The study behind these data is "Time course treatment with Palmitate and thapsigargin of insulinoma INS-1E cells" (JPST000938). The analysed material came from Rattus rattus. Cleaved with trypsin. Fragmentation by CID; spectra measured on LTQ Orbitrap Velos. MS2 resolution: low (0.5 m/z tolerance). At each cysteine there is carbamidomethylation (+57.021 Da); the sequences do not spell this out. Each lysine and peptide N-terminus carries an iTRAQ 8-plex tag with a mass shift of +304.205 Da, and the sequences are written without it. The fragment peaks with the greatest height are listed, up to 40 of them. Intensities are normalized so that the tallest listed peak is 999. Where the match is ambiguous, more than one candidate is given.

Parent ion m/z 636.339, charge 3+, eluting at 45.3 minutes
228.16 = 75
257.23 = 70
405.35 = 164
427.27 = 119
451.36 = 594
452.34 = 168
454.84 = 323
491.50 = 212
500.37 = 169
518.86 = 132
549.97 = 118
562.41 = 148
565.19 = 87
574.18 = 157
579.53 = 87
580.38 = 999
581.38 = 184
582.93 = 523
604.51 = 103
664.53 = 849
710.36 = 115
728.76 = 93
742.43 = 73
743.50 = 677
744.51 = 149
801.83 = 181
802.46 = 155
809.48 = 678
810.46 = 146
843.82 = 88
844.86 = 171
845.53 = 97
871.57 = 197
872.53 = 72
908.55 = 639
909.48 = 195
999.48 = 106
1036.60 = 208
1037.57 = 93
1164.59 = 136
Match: M(+15.99)EEVVQQYEK
Estimated probability: 0.99
Formula: C69[13C]14H135N19[15N]2O27S; Theoretical neutral mass: 1905.9967 Da; Bond coverage: 7 of 9; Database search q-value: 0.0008; From protein: Kinesin family member 20B (Kif20b, A0A8I6AFD4); Position in protein: 1307-1316; Order taken from the database: M1-E3
Matched peaks:
580.38	y2
809.48	b4
743.50	y3
908.55	b5
451.36	y1
582.93	b7²⁺
454.84	b5²⁺
491.50	y5-H2O²⁺
1036.60	b6
871.57	y4
909.48	b5+i
500.37	y5²⁺
405.35	b4²⁺
744.51	y3+i
562.41	y2-H2O
810.46	b4+i
1164.59	b7
518.86	b6²⁺
549.97	y6²⁺
710.36	b3
999.48	y5
728.76	y9²⁺ or b9²⁺
1037.57	b6+i
872.53	y4+i